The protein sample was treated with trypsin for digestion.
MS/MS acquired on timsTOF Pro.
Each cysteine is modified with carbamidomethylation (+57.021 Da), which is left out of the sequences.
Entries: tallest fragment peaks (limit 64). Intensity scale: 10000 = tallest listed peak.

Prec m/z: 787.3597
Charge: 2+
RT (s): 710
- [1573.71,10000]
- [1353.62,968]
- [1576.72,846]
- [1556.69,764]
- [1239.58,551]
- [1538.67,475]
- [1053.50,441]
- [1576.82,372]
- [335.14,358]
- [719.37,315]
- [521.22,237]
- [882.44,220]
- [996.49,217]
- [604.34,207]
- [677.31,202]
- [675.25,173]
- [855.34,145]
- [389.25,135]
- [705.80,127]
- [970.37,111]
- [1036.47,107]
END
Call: GYNWGNYDSQNKK (confidence 99%)
Cleavages seen: 8 of 12 | Precursor neutral mass: 1572.705 Da | Order not fixed by the main ion series: G1-Y2, S9-Q10, N11-K13
Peak identities: y3 (389.25); y5 (604.34); y6 (719.37); y7 (882.44); y8 (996.49); y9 (1053.50); y10 (1239.58); y11 (1353.62); b3 (335.14); b4 (521.22); b7 (855.34); b8 (970.37); y9-NH3 (1036.47); b6-NH3 (675.25); b12-NH3 2+ (705.80); parent (1573.71)